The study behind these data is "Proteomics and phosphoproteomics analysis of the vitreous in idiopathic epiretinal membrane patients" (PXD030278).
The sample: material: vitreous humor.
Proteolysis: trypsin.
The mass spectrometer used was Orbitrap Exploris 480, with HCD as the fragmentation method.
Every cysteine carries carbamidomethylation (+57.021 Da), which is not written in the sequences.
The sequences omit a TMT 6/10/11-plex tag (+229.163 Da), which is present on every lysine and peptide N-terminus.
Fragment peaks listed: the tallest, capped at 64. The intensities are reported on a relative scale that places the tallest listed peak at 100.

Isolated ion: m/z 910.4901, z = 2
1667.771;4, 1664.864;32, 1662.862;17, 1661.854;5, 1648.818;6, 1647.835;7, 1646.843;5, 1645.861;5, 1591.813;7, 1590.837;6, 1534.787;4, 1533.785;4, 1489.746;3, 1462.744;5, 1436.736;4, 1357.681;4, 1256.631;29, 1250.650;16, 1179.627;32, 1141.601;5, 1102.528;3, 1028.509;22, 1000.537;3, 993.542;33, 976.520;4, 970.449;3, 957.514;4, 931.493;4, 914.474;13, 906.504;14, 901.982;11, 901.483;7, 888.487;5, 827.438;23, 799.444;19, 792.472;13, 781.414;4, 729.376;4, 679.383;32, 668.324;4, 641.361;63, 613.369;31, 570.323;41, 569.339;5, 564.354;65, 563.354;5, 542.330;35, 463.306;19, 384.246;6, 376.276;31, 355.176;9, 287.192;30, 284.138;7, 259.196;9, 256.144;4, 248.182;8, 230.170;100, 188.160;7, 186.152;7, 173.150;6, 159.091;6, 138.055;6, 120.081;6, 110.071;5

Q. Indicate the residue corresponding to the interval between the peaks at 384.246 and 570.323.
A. The spacing comes out at 186.077. That corresponds to tryptophan (W), residue mass 186.079.

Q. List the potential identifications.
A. GPWAWSNIDTSK
Reliability: very high

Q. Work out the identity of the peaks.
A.
m/z 230.17: tag ion
m/z 564.35: y3
m/z 641.36: b4
m/z 570.32: b3
m/z 542.33: a3
m/z 993.54: y7
m/z 679.38: y4
m/z 1179.63: y8
m/z 376.28: y1
m/z 613.37: a4
m/z 287.19: b1
m/z 1256.63: b9
m/z 827.44: b5
m/z 1028.51: b7
m/z 799.44: a5
m/z 463.31: y2
m/z 1250.65: y9
m/z 906.50: y6
m/z 914.47: b6
m/z 792.47: y5
m/z 901.98: precursor-NH3^2
m/z 259.20: a1
m/z 355.18: int(PWA)
m/z 901.48: precursor-H2O^2
m/z 284.14: int(PW)
m/z 159.09: W immonium
m/z 384.25: b2
m/z 1141.60: b8
m/z 888.49: y6-H2O
m/z 256.14: int(PW-CO)
m/z 1534.79: y11 iso1
m/z 1357.68: b10
m/z 976.52: y7-NH3
m/z 1436.74: y10
m/z 1533.79: y11